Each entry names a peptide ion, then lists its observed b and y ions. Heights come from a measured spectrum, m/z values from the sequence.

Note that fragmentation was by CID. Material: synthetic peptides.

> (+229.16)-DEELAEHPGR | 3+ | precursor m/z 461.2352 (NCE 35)
175.119;120 y1|232.140;40 y2|233.630;220 y4^2+|298.151;40 y5^2+|329.193;999 y3|333.670;160 y6^2+|
345.197;50 b1|390.212;200 y7^2+|454.733;40 y8^2+|466.252;220 y4|474.240;80 b2|519.254;40 y9^2+|
527.256;420 b7^2+|575.783;40 b8^2+|595.295;330 y5|603.282;619 b3|604.293;260 b9^2+|666.332;200 y6|
716.366;410 b4|779.416;20 y7|787.404;250 b5|916.446;360 b6

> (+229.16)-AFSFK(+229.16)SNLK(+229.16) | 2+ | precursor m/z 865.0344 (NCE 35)
301.207;240 b1|376.276;529 y1|448.276;360 b2|489.360;270 y2|520.321;70 b5^2+|524.350;110 y5^2+|
535.308;280 b3|563.837;180 b6^2+|597.884;210 y6^2+|603.403;280 y3|620.858;360 b7^2+|641.400;350 y7^2+|
677.400;310 b8^2+|682.376;160 b4|690.435;799 y4|714.934;999 y8^2+|1039.634;599 b5|1047.693;480 y5|
1126.666;230 b6|1194.761;340 y6|1240.709;400 b7|1281.793;639 y7|1353.793;490 b8|1428.861;460 y8

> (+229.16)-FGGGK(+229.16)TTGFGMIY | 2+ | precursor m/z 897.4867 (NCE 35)
377.239;30 b1|434.260;20 b2|491.282;10 b3|503.808;40 b6^2+|554.332;60 b7^2+|582.843;90 b8^2+|
656.377;170 b9^2+|684.887;549 b10^2+|687.317;10 y6|750.408;969 b11^2+|806.950;999 b12^2+|905.561;10 b5|
1006.609;30 b6|1107.656;30 b7|1164.678;20 b8|1303.692;30 y10|1311.746;20 b9|1360.713;20 y11|
1368.768;10 b10|1417.735;50 y12

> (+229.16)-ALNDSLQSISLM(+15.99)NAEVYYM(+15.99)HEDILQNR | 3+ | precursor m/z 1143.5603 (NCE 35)
414.291;55 b2|417.220;111 y3|512.762;111 y8^2+|528.334;55 b3|530.305;278 y4|643.389;999 y5|
667.812;111 y10^2+|730.393;222 b5|749.343;222 y11^2+|758.416;333 y6|798.877;111 y12^2+|843.477;500 b6|
863.399;166 y13^2+|887.458;611 y7|898.917;222 y14^2+|955.939;166 y15^2+|971.536;833 b7|1024.517;666 y8|
1029.456;166 y16^2+|1058.568;389 b8|1085.998;166 y17^2+|1171.552;721 y9|1229.573;166 y20^2+|1258.684;666 b10|
1271.611;278 b20^2+|1293.602;111 y21^2+|1334.616;333 y10|1336.133;444 b21^2+|1350.144;55 y22^2+|1371.768;166 b11|
1393.646;333 b22^2+|1450.188;166 b23^2+|1451.173;166 y24^2+|1497.679;444 y11|1506.730;278 b24^2+|1508.195;111 y25^2+|
1518.803;166 b12|1564.737;55 y26^2+|1570.760;111 b25^2+|1596.748;278 y12|1627.781;111 b26^2+|1632.846;55 b13|
1725.790;111 y13|1796.827;55 y14|1832.926;55 b15|1910.870;111 y15|1931.995;111 b16